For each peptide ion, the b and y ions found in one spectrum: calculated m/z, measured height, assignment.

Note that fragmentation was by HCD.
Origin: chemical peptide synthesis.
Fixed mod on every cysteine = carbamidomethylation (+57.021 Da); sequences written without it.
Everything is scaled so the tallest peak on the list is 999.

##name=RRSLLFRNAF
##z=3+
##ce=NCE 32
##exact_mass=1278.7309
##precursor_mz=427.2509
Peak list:
1) 157.108   178 <b2^2>
2) 166.086   999 <y1>
3) 200.624   166 <b3^2>
4) 237.123   95 <y2>
5) 257.166   95 <b4^2>
6) 313.708   107 <b5^2>
7) 384.214   48 <y6^2>
8) 387.243   155 <b6^2>
9) 400.242   107 <b3>
10) 465.293   83 <b7^2>
11) 484.272   48 <y8^2>
12) 507.267   250 <y4>
13) 522.315   36 <b8^2>
14) 557.833   36 <b9^2>
15) 562.322   24 <y9^2>
16) 654.336   500 <y5>
17) 767.420   155 <y6>
18) 880.504   71 <y7>
19) 967.536   83 <y8>

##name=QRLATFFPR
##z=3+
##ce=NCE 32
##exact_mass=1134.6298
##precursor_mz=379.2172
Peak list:
1) 136.589   40 <y2^2>
2) 143.087   20 <b2^2>
3) 175.119   500 <y1>
4) 199.629   20 <b3^2>
5) 210.124   40 <y3^2>
6) 235.148   20 <b4^2>
7) 272.172   999 <y2>
8) 285.167   210 <b2>
9) 359.206   10 <b6^2>
10) 398.251   180 <b3>
11) 419.240   679 <y3>
12) 469.288   330 <b4>
13) 504.293   10 <y8^2>
14) 566.309   450 <y4>
15) 570.336   250 <b5>
16) 667.356   100 <y5>
17) 717.404   110 <b6>
18) 738.393   20 <y6>
19) 851.477   10 <y7>

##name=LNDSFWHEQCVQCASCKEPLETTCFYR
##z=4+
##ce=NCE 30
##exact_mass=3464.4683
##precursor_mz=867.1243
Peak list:
1) 175.119   130 <y1>
2) 228.134   440 <b2>
3) 323.144   20 <y4^2>
4) 338.182   80 <y2>
5) 343.161   160 <b3>
6) 373.668   10 <y5^2>
7) 430.193   30 <b4>
8) 485.251   170 <y3>
9) 577.262   60 <b5>
10) 579.254   30 <b9^2>
11) 593.782   130 <y9^2>
12) 645.281   360 <y4>
13) 659.269   110 <b10^2>
14) 708.804   20 <b11^2>
15) 722.350   60 <y11^2>
16) 746.329   330 <y5>
17) 772.833   60 <b12^2>
18) 802.366   100 <y12^2>
19) 845.882   110 <y13^2>
20) 847.377   589 <y6>
21) 852.848   30 <b13^2>
22) 881.400   160 <y14^2>
23) 888.367   20 <b14^2>
24) 900.400   30 <b7>
25) 901.719   70 <y21^3>
26) 961.416   430 <y15^2>
27) 976.419   440 <y7>
28) 1025.445   210 <y16^2>
29) 1029.443   70 <b8>
30) 1041.779   20 <y24^3>
31) 1080.121   120 <y25^3>
32) 1089.503   120 <y8>
33) 1118.135   90 <y26^3>
34) 1140.467   120 <b18^2>
35) 1157.501   130 <b9>
36) 1186.556   999 <y9>
37) 1219.024   30 <y19^2>
38) 1283.545   30 <y20^2>
39) 1315.599   210 <y10>
40) 1317.532   150 <b10>
41) 1352.075   60 <y21^2>
42) 1416.600   90 <b11>
43) 1443.694   60 <y11>
44) 1544.659   30 <b12>

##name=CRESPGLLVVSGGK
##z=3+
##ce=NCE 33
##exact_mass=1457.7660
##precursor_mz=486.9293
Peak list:
1) 147.113   120 <y1>
2) 204.134   120 <y2>
3) 261.156   290 <y3>
4) 317.139   10 <b2>
5) 344.148   80 <b6^2>
6) 348.188   719 <y4>
7) 400.690   140 <b7^2>
8) 446.182   30 <b3>
9) 447.256   909 <y5>
10) 457.232   120 <b8^2>
11) 533.214   200 <b4>
12) 546.325   849 <y6>
13) 659.409   420 <y7>
14) 687.288   909 <b6>
15) 772.493   20 <y8>
16) 800.372   999 <b7>
17) 829.514   60 <y9>
18) 913.456   340 <b8>
19) 1012.524   40 <b9>

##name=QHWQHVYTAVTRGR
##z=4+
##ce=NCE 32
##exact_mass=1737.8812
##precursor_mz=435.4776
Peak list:
1) 130.085   10 <y3^3>
2) 175.119   60 <y1>
3) 232.140   30 <y2>
4) 266.125   30 <b2>
5) 330.201   50 <y6^2>
6) 380.725   250 <y7^2>
7) 387.216   110 <y10^3>
8) 452.204   60 <b3>
9) 462.257   999 <y8^2>
10) 491.928   40 <y12^3>
11) 503.257   40 <b12^3>
12) 511.791   450 <y9^2>
13) 537.615   40 <y13^3>
14) 580.320   170 <y10^2>
15) 644.349   60 <y11^2>
16) 659.395   20 <y6>
17) 737.389   20 <y12^2>
18) 760.442   30 <y7>

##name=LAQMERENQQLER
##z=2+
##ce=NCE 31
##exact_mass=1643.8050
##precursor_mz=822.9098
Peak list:
1) 175.119   999 <y1>
2) 185.128   125 <b2>
3) 304.162   139 <y2>
4) 313.187   236 <b3>
5) 417.246   153 <y3>
6) 444.228   42 <b4>
7) 536.778   652 <y8^2>
8) 545.304   83 <y4>
9) 550.761   97 <b9^2>
10) 573.270   28 <b5>
11) 614.791   125 <b10^2>
12) 666.820   28 <y10^2>
13) 671.333   55 <b11^2>
14) 673.363   125 <y5>
15) 729.371   42 <b6>
16) 730.849   97 <y11^2>
17) 766.368   83 <y12^2>
18) 787.406   305 <y6>
19) 858.414   139 <b7>
20) 916.448   250 <y7>
21) 972.457   139 <b8>
22) 1100.515   153 <b9>
23) 1228.574   125 <b10>
24) 1341.658   125 <b11>
25) 1470.701   375 <b12>